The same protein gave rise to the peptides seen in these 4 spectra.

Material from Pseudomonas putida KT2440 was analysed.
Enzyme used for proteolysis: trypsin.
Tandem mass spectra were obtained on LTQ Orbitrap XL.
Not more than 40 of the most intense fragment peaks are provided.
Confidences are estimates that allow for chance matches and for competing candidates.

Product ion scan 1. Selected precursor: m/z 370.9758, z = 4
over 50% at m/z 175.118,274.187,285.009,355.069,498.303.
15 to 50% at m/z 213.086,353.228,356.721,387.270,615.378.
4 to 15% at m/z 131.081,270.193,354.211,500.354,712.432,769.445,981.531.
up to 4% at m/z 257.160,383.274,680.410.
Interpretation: RLLDLSAPDIIVR - very high
Interpreted peaks: 175.118 = y1 | 213.086 = internal-PD | 257.160 = y2-NH3 | 270.193 = b2 | 274.187 = y2 | 356.721 = y6++ | 383.274 = b3 | 387.270 = y3 | 498.303 = b4 | 500.354 = y4 | 615.378 = y5 | 680.410 = b6-H2O | 712.432 = y6 | 769.445 = b7 | 981.531 = b9

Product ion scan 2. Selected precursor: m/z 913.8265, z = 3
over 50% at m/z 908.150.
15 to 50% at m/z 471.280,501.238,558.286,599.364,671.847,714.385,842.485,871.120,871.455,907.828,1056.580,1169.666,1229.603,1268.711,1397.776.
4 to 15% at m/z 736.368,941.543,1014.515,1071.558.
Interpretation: RQTDELTGLTNIEVLDVKDRPAAGK - very high
Interpreted peaks: 471.280 = y9++ | 501.238 = b4 | 558.286 = b10++ | 599.364 = y6 | 671.847 = b12++ | 714.385 = y7 | 736.368 = b13++ | 842.485 = y8 | 907.828 = p-H2O+++ | 908.150 = p-NH3+++ | 941.543 = y9 | 1014.515 = b9 | 1056.580 = y10 | 1169.666 = y11 | 1229.603 = b11 | 1268.711 = y12 | 1397.776 = y13

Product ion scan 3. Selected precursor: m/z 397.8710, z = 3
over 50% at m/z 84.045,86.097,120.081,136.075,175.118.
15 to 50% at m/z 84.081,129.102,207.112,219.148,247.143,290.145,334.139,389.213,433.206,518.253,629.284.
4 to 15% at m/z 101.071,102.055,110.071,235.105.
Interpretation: VFADLQEVDR - very high
Interpreted peaks: 84.045 = imm(E-H2O) | 86.097 = imm(L/I) | 101.071 = imm(Q) | 102.055 = imm(E) | 120.081 = imm(F) | 175.118 = y1 | 219.148 = a2 | 247.143 = b2 | 290.145 = y2 | 334.139 = internal-FAD | 389.213 = y3 | 433.206 = b4 | 518.253 = y4 | 629.284 = y5-NH3

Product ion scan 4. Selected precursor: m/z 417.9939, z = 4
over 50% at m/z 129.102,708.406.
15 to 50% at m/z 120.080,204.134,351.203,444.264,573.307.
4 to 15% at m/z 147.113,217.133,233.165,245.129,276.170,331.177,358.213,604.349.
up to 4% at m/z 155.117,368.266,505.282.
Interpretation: KMALELFKPFIFGK - very high
Interpreted peaks: 120.080 = imm(F) | 129.102 = y1-H2O | 147.113 = y1 | 204.134 = y2 | 217.133 = internal-PF-CO | 245.129 = internal-PF | 276.170 = internal-FK | 331.177 = b3 | 351.203 = y3 | 358.213 = internal-PFI | 444.264 = b4 | 505.282 = internal-PFIF | 573.307 = b5 | 604.349 = y10-H2O++ | 708.406 = y6

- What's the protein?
  DNA-directed RNA polymerase subunit beta' (rpoC, Q88QP1).

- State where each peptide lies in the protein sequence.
  RLLDLSAPDIIVR (281-293), KMALELFKPFIFGK (371-384), VFADLQEVDR (526-535), RQTDELTGLTNIEVLDVKDRPAAGK (1048-1072).

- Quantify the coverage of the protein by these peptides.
  Coverage 4% (62/1399 residues).